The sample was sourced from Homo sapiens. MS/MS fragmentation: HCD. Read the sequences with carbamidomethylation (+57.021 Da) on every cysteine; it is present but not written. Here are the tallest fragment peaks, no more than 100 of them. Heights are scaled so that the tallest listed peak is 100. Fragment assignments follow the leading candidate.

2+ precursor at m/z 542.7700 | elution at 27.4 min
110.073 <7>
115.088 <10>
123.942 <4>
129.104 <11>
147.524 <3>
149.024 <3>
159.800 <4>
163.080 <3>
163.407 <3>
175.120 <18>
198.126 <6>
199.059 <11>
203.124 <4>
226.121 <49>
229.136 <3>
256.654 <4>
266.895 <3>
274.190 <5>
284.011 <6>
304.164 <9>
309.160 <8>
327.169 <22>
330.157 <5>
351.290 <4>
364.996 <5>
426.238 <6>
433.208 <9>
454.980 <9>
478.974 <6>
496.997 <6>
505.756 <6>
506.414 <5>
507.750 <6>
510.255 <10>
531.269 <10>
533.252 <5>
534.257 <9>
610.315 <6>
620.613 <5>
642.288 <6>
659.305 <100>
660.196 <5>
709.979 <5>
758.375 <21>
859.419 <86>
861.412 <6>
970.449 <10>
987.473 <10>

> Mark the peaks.
  175.120 y1 +R
  304.164 y2 +E
  433.208 y3 +E
  659.305 y5 +PE
  330.157 y5++
  758.375 y6 +V
  859.419 y7 +T
  987.473 y8 +Q
  226.121 b2 +PQ
  327.169 b3 +T
  426.238 b4 +V
  970.449 y8-NH3
  309.160 b3-H2O
  198.126 a2
  534.257 parent-NH3++

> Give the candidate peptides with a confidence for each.
PQTVPEEER
Estimated probability: 0.99

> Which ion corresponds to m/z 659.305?
Ion y5 is the peak at m/z 659.305: the last 5 residues (PEEER), charge 1+.

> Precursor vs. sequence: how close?
The error is +5.3 ppm, given a calculated m/z of 542.7671.

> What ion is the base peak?
m/z 659.305 is labelled y5, which refers to the last 5 residues (PEEER), charge 1+.